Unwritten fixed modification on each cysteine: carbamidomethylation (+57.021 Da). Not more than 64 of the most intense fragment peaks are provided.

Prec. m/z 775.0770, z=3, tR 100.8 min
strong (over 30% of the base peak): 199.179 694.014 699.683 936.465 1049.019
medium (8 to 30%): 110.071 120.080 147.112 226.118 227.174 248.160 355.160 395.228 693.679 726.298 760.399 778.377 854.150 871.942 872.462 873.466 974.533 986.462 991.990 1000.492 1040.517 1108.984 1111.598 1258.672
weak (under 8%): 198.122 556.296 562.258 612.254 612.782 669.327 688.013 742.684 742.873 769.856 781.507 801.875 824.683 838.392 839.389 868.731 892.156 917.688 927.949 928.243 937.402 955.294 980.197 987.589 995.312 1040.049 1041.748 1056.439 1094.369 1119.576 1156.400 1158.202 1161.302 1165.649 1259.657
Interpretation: IIPQEQENIFHTIFAFFTK
Assignment confidence: firm
Other contenders: none
Precursor error: +1.9 ppm
Protein's organism: Homo sapiens
Measured neutral mass: 2322.209 Da
What each peak is:
  147.112 y1+
  248.160 y2+
  395.228 y3+
  760.399 y6+
  974.533 y8+
  1111.598 y9+
  556.296 y9++
  1258.672 y10+
  871.942 y14++
  936.465 y15++
  1000.492 y16++
  1049.019 y17++
  699.683 y17+++
  227.174 b2+
  927.949 y15-NH3++
  991.990 y16-NH3++
  1040.517 y17-NH3++
  199.179 a2+
  198.122 int PQ-CO
  226.118 int PQ
  355.160 int PQE
  726.298 int PQEQEN
  110.071 imm(H)
  120.080 imm(F)

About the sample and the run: The sample was sourced from Homo sapiens. The spectra were recorded with HCD fragmentation.